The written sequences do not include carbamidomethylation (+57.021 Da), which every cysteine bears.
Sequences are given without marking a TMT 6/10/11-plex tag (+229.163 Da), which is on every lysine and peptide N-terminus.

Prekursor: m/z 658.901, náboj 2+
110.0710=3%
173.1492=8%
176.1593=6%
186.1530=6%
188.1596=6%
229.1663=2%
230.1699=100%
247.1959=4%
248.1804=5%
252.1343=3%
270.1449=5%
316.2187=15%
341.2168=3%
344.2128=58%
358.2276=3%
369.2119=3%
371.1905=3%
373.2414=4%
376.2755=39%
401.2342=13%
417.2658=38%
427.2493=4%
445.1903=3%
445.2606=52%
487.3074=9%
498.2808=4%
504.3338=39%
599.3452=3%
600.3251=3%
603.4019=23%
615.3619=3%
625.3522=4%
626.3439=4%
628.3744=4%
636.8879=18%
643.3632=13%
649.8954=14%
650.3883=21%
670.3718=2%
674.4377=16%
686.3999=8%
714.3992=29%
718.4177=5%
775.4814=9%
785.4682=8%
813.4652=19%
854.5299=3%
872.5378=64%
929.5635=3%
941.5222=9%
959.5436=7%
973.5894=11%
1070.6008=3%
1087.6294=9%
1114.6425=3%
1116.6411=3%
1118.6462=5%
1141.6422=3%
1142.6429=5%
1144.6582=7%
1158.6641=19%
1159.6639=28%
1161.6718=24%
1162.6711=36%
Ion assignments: 376.2755 = y1 | 504.3338 = y2 | 603.4019 = y3 | 674.4377 = y4 | 775.4814 = y5 | 872.5378 = y6 | 973.5894 = y7 | 344.2128 = b1 | 445.2606 = b2 | 643.3632 = b4 | 714.3992 = b5 | 813.4652 = b6 | 941.5222 = b7 | 487.3074 = y2-NH3 | 854.5299 = y6-H2O | 427.2493 = b2-H2O | 625.3522 = b4-H2O | 316.2187 = a1 | 417.2658 = a2 | 615.3619 = a4 | 686.3999 = a5 | 785.4682 = a6 | 649.8954 = p-H2O^2+ | 650.3883 = p-NH3^2+ | 252.1343 = int. PTA-H2O | 270.1449 = int. PTA | 369.2119 = int. PTAV | 371.1905 = int. TPTA | 230.1699 = intact tag
Leading candidate: NTPTAVQK
Probability: 99%
Other possibilities: none
Modifications: only the fixed ones; Chemical formula: C52[13C]8H103N13[15N]2O17; Monoisotopic mass: 1315.7865 Da; Intensity explained: 70%; Cleavages seen: 7 of 7; Cleavage: one end was not made by the enzyme

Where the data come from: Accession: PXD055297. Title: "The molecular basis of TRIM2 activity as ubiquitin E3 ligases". The study's record names Homo sapiens and Mus musculus. Sample details: method: TMT isobaric labelling, high pH reversed-phase fractionation, nanoLC-MS/MS DDA; fraction: fraction 11. Proteins were proteolysed with trypsin. Fragmentation type: HCD.